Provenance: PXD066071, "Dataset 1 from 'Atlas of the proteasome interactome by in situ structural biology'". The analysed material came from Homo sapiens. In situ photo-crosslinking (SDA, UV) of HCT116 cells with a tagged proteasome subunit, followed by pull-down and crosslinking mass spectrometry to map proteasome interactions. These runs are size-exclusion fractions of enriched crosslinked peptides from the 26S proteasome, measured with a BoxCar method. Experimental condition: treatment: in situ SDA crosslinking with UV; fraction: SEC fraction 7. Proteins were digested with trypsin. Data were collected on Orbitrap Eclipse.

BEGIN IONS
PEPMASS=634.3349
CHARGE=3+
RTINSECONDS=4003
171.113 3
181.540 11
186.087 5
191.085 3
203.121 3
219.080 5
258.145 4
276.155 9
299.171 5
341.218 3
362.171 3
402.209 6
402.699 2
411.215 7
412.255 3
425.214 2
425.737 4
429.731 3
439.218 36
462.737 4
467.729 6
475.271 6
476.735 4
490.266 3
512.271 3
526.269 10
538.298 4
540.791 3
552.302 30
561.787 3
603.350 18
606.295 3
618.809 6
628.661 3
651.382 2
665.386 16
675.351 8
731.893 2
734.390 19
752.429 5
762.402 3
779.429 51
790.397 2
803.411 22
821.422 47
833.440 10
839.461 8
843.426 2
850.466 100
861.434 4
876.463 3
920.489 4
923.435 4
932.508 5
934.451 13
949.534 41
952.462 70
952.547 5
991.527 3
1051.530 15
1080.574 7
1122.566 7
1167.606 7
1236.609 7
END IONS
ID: KPYTLMSMVANLLYEK
Match probability: 99%
Elemental formula: C87H141N19O24S2; Precursor error: -0.5 ppm; Explained intensity: 90%; Observed mass: 1899.983 Da; Cleavage: one end was not made by the enzyme; Residues whose order the peaks leave open: K1-T4, E15-K16
Peak labels:
171.113,internal VA
186.087,internal AN
191.085,internal MS-CO
219.080,internal MS
258.145,y2-H2O+
276.155,y2+
299.171,internal ANL
341.218,internal NLL
362.171,internal PYT
402.209,b7-H2O++
402.699,b7-NH3++
411.215,b7++
412.255,internal ANLL
425.737,y7++
439.218,y3+
467.729,b8-H2O++
475.271,y8++
476.735,b8++
490.266,b4+
526.269,b9++
540.791,y9++
552.302,y4+
561.787,b10++
603.350,b5+
606.295,internal PYTLM
618.809,b11++
628.661,p-NH3+++
665.386,y5+
675.351,b12++
731.893,b13++
734.390,b6+
762.402,y6-NH3+
779.429,y6+
803.411,b7-H2O+
821.422,b7+
833.440,y7-NH3+
850.466,y7+
932.508,y8-NH3+
934.451,b8-H2O+
949.534,y8+
952.462,b8+
1051.530,b9+
1080.574,y9+
1122.566,b10+
1167.606,y10+
1236.609,b11+